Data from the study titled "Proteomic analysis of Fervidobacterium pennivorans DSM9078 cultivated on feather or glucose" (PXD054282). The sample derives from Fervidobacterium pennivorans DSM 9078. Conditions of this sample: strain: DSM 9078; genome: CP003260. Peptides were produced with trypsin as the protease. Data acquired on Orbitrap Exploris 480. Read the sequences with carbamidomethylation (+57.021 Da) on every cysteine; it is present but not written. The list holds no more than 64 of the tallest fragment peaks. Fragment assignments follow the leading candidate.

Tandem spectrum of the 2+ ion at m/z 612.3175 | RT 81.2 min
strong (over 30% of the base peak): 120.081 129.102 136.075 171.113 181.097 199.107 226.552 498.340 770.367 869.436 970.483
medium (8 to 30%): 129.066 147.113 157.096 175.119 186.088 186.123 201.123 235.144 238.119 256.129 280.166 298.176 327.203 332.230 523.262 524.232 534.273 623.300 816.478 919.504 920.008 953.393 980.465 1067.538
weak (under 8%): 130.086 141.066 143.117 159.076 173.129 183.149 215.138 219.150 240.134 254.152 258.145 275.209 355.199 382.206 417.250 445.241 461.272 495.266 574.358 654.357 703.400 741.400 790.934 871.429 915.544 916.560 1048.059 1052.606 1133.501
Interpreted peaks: y1 +R at 175.119; y4 +SMM at 524.232; y5 +V at 623.300; y6 +F at 770.367; y7 +V at 869.436; y8 +T at 970.483; y9 +P at 1067.538; y9^2 at 534.273; b2 +GV at 157.096; b3 +P at 254.152; b4 +T at 355.199; a2 at 129.102; a4 at 327.203; internal PT-28 at 171.113; internal TV-28 at 173.129; internal PT-18 at 181.097; internal PT at 199.107; internal TV at 201.123; internal VPT-18 at 280.166; internal VPT at 298.176; internal PTVF at 445.241; imm F at 120.081
Hits: {"GVPTVFVSMMR": "confident, 99%"}
Calculated monoisotopic mass: 1222.6202 Da | Measured neutral mass: 1222.620 Da